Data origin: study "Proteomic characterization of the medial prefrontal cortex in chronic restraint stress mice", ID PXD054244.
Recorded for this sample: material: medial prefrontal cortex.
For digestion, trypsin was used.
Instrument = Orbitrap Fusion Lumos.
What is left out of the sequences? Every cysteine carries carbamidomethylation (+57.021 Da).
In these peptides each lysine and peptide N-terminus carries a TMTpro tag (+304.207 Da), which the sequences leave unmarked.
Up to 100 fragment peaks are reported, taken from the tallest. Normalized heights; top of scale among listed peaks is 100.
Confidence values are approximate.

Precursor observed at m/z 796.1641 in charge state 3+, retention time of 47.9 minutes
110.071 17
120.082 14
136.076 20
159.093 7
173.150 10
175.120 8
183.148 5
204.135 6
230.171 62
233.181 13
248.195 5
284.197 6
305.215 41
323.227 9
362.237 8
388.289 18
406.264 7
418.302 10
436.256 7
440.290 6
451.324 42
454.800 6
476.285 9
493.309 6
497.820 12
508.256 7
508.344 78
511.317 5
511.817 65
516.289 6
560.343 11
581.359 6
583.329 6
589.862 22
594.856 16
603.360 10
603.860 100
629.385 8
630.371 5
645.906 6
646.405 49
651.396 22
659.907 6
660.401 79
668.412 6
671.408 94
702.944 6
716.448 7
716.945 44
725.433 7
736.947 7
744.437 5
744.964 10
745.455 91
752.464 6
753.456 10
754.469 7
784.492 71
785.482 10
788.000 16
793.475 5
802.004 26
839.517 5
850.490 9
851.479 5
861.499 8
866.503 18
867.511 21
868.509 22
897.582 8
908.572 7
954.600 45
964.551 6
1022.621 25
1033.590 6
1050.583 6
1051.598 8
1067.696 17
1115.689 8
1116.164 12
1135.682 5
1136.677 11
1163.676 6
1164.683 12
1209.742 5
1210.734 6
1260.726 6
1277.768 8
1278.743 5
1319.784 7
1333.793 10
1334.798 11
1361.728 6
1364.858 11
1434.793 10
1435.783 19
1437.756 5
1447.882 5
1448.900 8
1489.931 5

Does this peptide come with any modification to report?
No modifications to list.

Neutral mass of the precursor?
(m/z − 1.00728) × 3 = 2385.470 Da.

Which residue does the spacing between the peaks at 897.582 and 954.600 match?
Measured gap 57.018 versus residue mass 57.021: a match to glycine (G).

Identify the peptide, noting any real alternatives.
GNKNPSLLGILYGK (confidence 0.99)

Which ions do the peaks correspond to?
{"136.08": "immonium Y", "284.20": "int LLG", "305.22": "intact tag", "362.24": "b(1)+", "451.32": "y(1)+", "454.80": "b(3)++", "476.29": "b(2)+", "508.34": "y(2)+", "511.82": "b(4)++", "560.34": "b(5)++", "594.86": "b(6)-H2O++", "603.86": "b(6)++", "651.40": "b(7)-H2O++", "660.40": "b(7)++", "671.41": "y(3)+", "716.95": "b(8)++", "736.95": "b(9)-NH3++", "745.46": "b(9)++", "784.49": "y(4)+", "793.48": "b(10)-NH3++", "802.00": "b(10)++", "897.58": "y(5)+", "908.57": "b(3)+", "954.60": "y(6)+", "1022.62": "b(4)+", "1067.70": "y(7)+", "1319.78": "b(7)+", "1364.86": "y(10)+"}

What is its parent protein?
1-acyl-sn-glycerol-3-phosphate acyltransferase gamma (Agpat3, Q9D517), residues 234 to 247.

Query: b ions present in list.
b1, b2, b3, b4, b5, b6, b7, b8, b9 and b10.

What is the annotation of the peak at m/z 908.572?
The signal at m/z 908.572 is annotated b(3)+: the first 3 residues (GNK), charge 1+.

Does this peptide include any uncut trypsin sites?
1 altogether: after K3.